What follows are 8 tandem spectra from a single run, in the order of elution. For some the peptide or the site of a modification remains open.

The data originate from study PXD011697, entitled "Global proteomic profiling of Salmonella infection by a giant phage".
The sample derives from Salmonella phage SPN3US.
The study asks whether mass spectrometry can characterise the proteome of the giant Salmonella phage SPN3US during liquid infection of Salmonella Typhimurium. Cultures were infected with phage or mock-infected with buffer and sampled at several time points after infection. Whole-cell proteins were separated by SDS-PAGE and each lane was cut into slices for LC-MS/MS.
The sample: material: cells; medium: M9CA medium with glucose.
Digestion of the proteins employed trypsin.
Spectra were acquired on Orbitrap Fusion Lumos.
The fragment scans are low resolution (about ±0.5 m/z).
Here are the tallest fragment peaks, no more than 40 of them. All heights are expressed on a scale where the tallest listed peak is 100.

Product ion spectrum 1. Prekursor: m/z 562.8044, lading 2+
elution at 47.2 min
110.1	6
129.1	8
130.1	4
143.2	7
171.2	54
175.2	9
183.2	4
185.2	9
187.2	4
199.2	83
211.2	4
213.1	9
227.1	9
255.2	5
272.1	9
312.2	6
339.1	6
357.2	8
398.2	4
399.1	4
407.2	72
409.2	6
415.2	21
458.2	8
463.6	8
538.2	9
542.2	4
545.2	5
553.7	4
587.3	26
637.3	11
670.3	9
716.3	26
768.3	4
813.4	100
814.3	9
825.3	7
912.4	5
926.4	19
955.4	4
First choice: VVLPEGDE[+14.0157]PR
Reliability: 0.90
Assignments:
m/z 175.2: y1
m/z 272.1: y2
m/z 415.2: y3
m/z 587.3: y5
m/z 716.3: y6
m/z 813.4: y7
m/z 407.2: y7 2+
m/z 926.4: y8
m/z 463.6: y8 2+
m/z 199.2: b2
m/z 312.2: b3
m/z 409.2: b4
m/z 538.2: b5
m/z 255.2: y2-NH3
m/z 171.2: a2
m/z 814.3: y7 isotope

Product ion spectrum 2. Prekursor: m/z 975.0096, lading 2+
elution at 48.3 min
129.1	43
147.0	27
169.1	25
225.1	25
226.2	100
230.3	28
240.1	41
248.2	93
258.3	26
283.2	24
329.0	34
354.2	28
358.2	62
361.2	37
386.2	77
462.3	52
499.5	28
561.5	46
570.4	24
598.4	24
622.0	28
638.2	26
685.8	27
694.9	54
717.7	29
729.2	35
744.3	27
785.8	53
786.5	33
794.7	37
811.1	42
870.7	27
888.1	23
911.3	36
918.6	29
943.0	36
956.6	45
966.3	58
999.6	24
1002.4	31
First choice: ISGAGIQESHVH[+57.0215]DVTITK
Reliability: 0.60
Lower-ranked matches: ISGAGIQESH[+57.0215]VHDVTITK (prob. 0.10); something else (prob. 0.30)
Same sequence; the site is what is uncertain.
Assignments for the first candidate:
m/z 147.0: y1
m/z 248.2: y2
m/z 361.2: y3
m/z 462.3: y4
m/z 561.5: y5
m/z 870.7: y7
m/z 811.1: y14 2+
m/z 918.6: y17 2+
m/z 258.3: b3
m/z 329.0: b4
m/z 386.2: b5
m/z 499.5: b6
m/z 694.9: b13 2+
m/z 744.3: b14 2+
m/z 129.1: y1-H2O
m/z 240.1: b3-H2O
m/z 358.2: a5
m/z 230.3: a3 or y2-H2O
m/z 966.3: precursor-H2O 2+

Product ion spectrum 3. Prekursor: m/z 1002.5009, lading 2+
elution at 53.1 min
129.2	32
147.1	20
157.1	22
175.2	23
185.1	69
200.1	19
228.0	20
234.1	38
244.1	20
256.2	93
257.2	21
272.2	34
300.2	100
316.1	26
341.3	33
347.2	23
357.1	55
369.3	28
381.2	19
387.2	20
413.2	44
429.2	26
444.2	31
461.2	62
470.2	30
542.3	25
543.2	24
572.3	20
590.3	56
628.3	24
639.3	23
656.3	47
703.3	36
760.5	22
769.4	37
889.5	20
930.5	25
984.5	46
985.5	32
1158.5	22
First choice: LAALMAQM[+15.9949]PYHHEIFSK as its M+1 isotope
Reliability: 0.50
Lower-ranked matches: LAALM[+15.9949]AQMPYHHEIFSK as its M+1 isotope (prob. 0.35); something else (prob. 0.15)
Same sequence; the site is what is uncertain.
Assignments for the first candidate:
m/z 147.1: y1
m/z 234.1: y2
m/z 381.2: y3
m/z 760.5: y6
m/z 185.1: b2
m/z 256.2: b3
m/z 369.3: b4
m/z 129.2: y1-H2O
m/z 157.1: a2
m/z 228.0: a3
m/z 341.3: a4

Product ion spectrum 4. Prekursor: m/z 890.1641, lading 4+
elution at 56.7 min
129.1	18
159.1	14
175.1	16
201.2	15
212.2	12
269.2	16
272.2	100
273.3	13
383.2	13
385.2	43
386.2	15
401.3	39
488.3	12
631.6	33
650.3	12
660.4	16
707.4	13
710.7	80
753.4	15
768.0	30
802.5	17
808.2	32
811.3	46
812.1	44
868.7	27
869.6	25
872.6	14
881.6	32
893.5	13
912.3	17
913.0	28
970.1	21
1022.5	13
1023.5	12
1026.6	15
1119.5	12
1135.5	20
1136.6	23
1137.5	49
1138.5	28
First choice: EVRPPAGWEDPNGTNNSDSN[+0.9840]GTPQAPRPVDEPR
Reliability: 0.85
Lower-ranked matches: EVRPPAGWEDPNGTNNSDSNGTPQ[+0.9840]APRPVDEPR (prob. 0.05)
Same sequence; the site is what is uncertain.
Assignments for the first candidate:
m/z 175.1: y1
m/z 272.2: y2
m/z 401.3: y3
m/z 631.6: y11 2+
m/z 710.7: y13 2+
m/z 768.0: y14 2+
m/z 868.7: y16 2+
m/z 912.3: y17 2+
m/z 1026.6: y19 2+
m/z 808.2: y23 3+
m/z 385.2: b3
m/z 650.3: b6
m/z 707.4: b7
m/z 893.5: b8
m/z 1022.5: b9
m/z 1137.5: b10
m/z 383.2: y3-H2O
m/z 1119.5: b10-H2O
m/z 201.2: a2 or y3 2+
m/z 811.3: b15 2+ or y15 2+
m/z 159.1: immonium W
m/z 386.2: b3 isotope
m/z 1138.5: b10 isotope

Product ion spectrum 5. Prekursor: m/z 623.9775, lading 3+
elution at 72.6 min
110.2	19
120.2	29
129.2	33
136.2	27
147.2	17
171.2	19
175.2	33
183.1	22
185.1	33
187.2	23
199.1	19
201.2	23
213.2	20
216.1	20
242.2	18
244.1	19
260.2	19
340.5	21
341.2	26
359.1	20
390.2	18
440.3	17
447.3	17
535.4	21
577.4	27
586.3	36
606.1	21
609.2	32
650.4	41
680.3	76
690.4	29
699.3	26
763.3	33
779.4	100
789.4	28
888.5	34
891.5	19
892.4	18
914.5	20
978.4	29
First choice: HLDQDAVLSQLN[+0.9840]NVM[+15.9949]R
Reliability: 0.90
Lower-ranked matches: HLDQDAVLSQLNN[+0.9840]VM[+15.9949]R (prob. 0.05)
Same sequence; the site is what is uncertain.
Assignments for the first candidate:
m/z 175.2: y1
m/z 535.4: y4
m/z 650.4: y5
m/z 763.3: y6
m/z 891.5: y7
m/z 978.4: y8
m/z 609.2: b5
m/z 680.3: b6
m/z 779.4: b7
m/z 390.2: b7 2+
m/z 110.2: immonium H

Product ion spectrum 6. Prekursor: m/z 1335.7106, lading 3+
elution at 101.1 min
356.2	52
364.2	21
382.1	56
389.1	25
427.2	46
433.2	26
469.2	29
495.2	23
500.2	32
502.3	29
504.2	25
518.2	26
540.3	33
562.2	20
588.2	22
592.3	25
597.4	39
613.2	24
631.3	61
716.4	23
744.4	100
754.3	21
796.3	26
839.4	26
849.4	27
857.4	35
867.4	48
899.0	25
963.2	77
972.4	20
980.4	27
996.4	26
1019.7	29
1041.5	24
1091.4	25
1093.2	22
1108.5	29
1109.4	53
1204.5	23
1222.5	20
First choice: LMHIHENRPGVLTALNQIFAEQGVNIAAQYLQTSAR as its M+1 isotope
Reliability: 0.55
Lower-ranked matches: something else (prob. 0.45)
Assignments:
m/z 562.2: y5
m/z 1108.5: y10
m/z 382.1: b3
m/z 495.2: b4
m/z 899.0: b16 2+
m/z 963.2: b17 2+
m/z 1019.7: b18 2+
m/z 1093.2: b19 2+
m/z 364.2: b3-H2O
m/z 857.4: b7-H2O or b23 3+

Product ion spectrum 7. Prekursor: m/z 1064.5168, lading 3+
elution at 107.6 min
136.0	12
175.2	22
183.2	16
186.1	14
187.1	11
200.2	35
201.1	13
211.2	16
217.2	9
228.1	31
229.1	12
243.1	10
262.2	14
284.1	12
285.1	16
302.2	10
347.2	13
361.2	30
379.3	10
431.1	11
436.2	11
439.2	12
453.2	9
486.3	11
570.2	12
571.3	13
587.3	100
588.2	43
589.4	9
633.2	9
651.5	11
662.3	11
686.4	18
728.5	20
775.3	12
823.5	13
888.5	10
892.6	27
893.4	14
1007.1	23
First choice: NLGQGYVNFGEPMPLMTYLNQHVPEWR as its M+1 isotope
Reliability: 0.85
Lower-ranked matches: something else (prob. 0.15)
Assignments:
m/z 175.2: y1
m/z 361.2: y2
m/z 587.3: y4
m/z 686.4: y5
m/z 823.5: y6
m/z 892.6: y14 2+
m/z 228.1: b2
m/z 285.1: b3
m/z 633.2: b6
m/z 570.2: y4-NH3
m/z 211.2: b2-NH3
m/z 453.2: b5-NH3
m/z 200.2: a2
m/z 136.0: immonium Y
m/z 588.2: y4 isotope

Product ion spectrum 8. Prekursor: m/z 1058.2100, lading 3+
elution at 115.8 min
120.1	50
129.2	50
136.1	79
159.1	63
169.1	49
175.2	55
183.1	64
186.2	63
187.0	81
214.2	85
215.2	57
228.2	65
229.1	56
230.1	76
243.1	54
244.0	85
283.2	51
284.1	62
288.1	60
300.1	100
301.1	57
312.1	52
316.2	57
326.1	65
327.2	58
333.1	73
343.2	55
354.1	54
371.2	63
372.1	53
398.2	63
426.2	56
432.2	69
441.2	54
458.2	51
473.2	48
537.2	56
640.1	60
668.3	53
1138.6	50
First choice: GGANASNTFSGTLTVTVDQVLAN[+0.9840]GNLHVVGEK as its M+1 isotope
Reliability: 0.45
Lower-ranked matches: GGANASNTFSGTLTVTVDQVLANGNLHVVGEK as its M+2 isotope (prob. 0.35); GGANASNTFSGTLTVTVDQVLANGN[+0.9840]LHVVGEK as its M+1 isotope (prob. 0.10)
The 1 Da shift has two readings: isotope or deamidation.
Assignments for the first candidate:
m/z 333.1: y3
m/z 432.2: y4
m/z 668.3: y6
m/z 1138.6: y11
m/z 186.2: b3
m/z 300.1: b4
m/z 371.2: b5
m/z 458.2: b6
m/z 120.1: immonium F